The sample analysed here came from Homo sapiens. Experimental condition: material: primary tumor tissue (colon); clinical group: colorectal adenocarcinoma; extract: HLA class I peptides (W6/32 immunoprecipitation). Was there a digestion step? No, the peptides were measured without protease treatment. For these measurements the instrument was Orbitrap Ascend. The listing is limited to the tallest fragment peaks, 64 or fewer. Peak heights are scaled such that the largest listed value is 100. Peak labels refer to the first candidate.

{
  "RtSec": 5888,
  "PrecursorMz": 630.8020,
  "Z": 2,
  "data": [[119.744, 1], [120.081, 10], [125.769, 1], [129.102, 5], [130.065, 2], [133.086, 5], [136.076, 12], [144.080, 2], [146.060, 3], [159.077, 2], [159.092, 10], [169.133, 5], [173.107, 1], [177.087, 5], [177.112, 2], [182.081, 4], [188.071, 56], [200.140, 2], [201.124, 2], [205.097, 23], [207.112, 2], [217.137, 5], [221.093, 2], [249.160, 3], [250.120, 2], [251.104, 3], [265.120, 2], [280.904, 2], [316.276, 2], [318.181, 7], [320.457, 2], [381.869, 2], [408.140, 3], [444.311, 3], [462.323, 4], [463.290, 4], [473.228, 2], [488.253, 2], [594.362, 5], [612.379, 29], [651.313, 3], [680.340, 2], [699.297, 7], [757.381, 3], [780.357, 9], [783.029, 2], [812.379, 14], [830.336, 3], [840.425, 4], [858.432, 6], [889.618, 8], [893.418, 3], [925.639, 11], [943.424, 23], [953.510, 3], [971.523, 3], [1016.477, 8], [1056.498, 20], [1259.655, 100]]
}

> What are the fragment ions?
y(1) at 205.097 | y(2) at 318.181 | y(7) at 1016.477 | b(4) at 488.253 | b(5) at 651.313 | b(6) at 780.357 | b(7) at 943.424 | b(8) at 1056.498 | a(2) at 217.137 | internal DYE at 408.140 | imm. Y at 136.076 | imm. W at 159.092

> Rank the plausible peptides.
IMKDYEYLW (confidence 99%)

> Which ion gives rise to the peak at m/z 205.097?
m/z 205.097, ion y(1), the last residue (W), charge 1+.

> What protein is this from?
Probable ATP-dependent RNA helicase DDX60 (DDX60, Q8IY21), residues 404 to 412.

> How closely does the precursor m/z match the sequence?
Calculation gives m/z 630.8021, hence an error of -0.2 ppm.